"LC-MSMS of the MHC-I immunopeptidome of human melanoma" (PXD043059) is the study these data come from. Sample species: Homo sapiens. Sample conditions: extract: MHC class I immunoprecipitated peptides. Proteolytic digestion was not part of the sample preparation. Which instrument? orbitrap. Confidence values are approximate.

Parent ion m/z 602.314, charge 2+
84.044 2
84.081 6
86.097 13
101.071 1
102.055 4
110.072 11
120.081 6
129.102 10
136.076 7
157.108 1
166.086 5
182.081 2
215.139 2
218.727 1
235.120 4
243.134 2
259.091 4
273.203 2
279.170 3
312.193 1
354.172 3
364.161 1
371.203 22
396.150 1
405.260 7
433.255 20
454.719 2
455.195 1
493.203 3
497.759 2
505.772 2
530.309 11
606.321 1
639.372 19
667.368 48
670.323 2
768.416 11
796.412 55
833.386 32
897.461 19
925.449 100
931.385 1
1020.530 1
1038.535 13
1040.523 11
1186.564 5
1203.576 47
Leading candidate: RYLPHEELF
Match probability: 99%
Chemical formula: C57H82N14O15
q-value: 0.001
Observed mass: 1202.613 Da
Identified fragments: imm. E-H2O = 84.04; imm. L/I = 86.10; imm. E = 102.06; imm. H = 110.07; imm. F = 120.08; imm. Y = 136.08; y1+ = 166.09; EL-CO internal = 215.14; PH internal = 235.12; EL internal = 243.13; EE internal = 259.09; y2+ = 279.17; PHE internal = 364.16; HEE internal = 396.15; a3+ = 405.26; b3+ = 433.26; b7-NH3++ = 454.72; PHEE internal = 493.20; b4+ = 530.31; a5+ = 639.37; b5+ = 667.37; a6+ = 768.42; b6+ = 796.41; a7+ = 897.46; b7+ = 925.45; b8-H2O+ = 1020.53; b8+ = 1038.54